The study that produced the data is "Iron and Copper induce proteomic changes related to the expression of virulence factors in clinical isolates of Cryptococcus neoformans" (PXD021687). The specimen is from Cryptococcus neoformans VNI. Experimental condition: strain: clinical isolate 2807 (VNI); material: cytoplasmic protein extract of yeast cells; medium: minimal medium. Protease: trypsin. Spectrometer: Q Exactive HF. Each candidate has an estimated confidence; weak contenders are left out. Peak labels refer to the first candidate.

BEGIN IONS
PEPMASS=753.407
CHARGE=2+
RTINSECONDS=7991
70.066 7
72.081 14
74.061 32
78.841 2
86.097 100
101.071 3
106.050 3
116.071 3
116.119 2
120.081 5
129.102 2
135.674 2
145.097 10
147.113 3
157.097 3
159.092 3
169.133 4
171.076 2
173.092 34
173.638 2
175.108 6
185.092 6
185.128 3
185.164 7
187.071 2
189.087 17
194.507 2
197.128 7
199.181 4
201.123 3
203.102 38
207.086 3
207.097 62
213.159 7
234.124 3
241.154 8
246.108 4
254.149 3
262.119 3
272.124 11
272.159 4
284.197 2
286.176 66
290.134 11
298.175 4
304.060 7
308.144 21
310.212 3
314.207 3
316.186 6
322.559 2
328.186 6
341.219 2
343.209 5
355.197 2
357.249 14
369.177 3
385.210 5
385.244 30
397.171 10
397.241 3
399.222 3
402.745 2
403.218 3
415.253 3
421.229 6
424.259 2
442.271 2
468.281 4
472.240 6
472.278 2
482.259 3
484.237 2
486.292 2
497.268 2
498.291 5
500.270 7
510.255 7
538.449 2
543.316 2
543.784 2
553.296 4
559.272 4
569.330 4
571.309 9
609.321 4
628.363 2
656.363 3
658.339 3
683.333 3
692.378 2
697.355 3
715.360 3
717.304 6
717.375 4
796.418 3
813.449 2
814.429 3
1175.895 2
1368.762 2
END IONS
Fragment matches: 106.050 -> y1 +S, 207.097 -> y2 +T, 308.144 -> y3 +T, 421.229 -> y4 +L, 692.378 -> y7 +ASL, 173.092 -> b2 +TA, 286.176 -> b3 +L, 385.244 -> b4 +V, 500.270 -> b5 +D, 571.309 -> b6 +A, 658.339 -> b7 +S, 715.360 -> b8 +G, 814.429 -> b9 +V, 189.087 -> y2-18, 290.134 -> y3-18, 403.218 -> y4-18, 482.259 -> b5-18, 553.296 -> b6-18, 697.355 -> b8-18, 796.418 -> b9-18, 74.061 -> a1, 145.097 -> a2, 357.249 -> a4, 472.278 -> a5, 543.316 -> a6, 129.102 -> int GV-28, 157.097 -> int GV, 175.108 -> int TT-28, 185.092 -> int TT-18, 185.128 -> int AL, 185.164 -> int LV-28, 187.071 -> int DA, 201.123 -> int SL, 203.102 -> int TT, 213.159 -> int LV, 254.149 -> int ASL-18, 272.159 -> int ASL, 284.197 -> int ALV, 298.175 -> int LTT-18, 314.207 -> int SLL, 316.186 -> int LTT, 328.186 -> int LVD, 399.222 -> int ALVD, 415.253 -> int SLLT, 72.081 -> imm V, 86.097 -> imm L/I
Plausible peptides:
1. TALVDASGVASLLTTS: 99%
Backbone bonds with an ion: 12 of 15; Protein match: Hsp60-like protein (CNAG_03891, J9VJ21); Location: 535-550; Protein's organism: Cryptococcus neoformans; Measured neutral mass: 1504.799 Da; Termini: one end was not made by the enzyme; Order not fixed by the main ion series: T1-A2, A10-L12